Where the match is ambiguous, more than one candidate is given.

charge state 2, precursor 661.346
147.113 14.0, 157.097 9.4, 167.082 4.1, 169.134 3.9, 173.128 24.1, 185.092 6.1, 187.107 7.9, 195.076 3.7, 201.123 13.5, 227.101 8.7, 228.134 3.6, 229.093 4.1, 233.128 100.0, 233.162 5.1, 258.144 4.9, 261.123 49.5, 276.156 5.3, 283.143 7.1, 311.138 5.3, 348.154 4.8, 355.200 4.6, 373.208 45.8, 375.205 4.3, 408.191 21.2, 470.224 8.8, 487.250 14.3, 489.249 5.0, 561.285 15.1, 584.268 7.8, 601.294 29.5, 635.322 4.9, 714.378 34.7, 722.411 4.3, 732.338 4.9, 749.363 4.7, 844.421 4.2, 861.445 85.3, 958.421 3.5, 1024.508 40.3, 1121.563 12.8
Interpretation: LSPYFINNPEK (confident, 99%)
Mods: none; Elemental formula: C62H92N14O18; Share of listed intensity explained: 95%; Backbone bonds with an ion: 9 of 10; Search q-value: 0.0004; From protein: Chaperonin GroEL (groEL, Q1LQS4); Position in protein: 200-210; Neutral mass: 1320.677 Da; Peptide ends: one end was not made by the enzyme; Order taken from the database: L1-S2
Interpreted peaks: 233.13 is PY-28 internal; 861.45 is y7; 261.12 is PY internal; 373.21 is y3; 1024.51 is y8; 714.38 is y6; 601.29 is y5; 173.13 is a2; 408.19 is PYF internal; 561.29 is y9^2; 487.25 is y4; 147.11 is y1; 201.12 is b2; 1121.56 is y9; 157.10 is SP-28 internal; 470.22 is y4-17; 227.10 is PE internal; 584.27 is y5-17; 283.14 is YF-28 internal; 185.09 is SP internal; 276.16 is y2; 311.14 is YF internal; 489.25 is FINN internal; 635.32 is PYFIN internal; 258.14 is y2-18; 348.15 is SPY internal; 749.36 is PYFINN internal; 355.20 is y3-18; 375.21 is FIN internal; 844.42 is y7-17; 229.09 is NN internal; 167.08 is SP-18 internal; 228.13 is IN internal

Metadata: The biological material was derived from Cupriavidus metallidurans CH34. Protease used: trypsin. Recorded with HCD fragmentation (instrument: Orbitrap Exploris 480).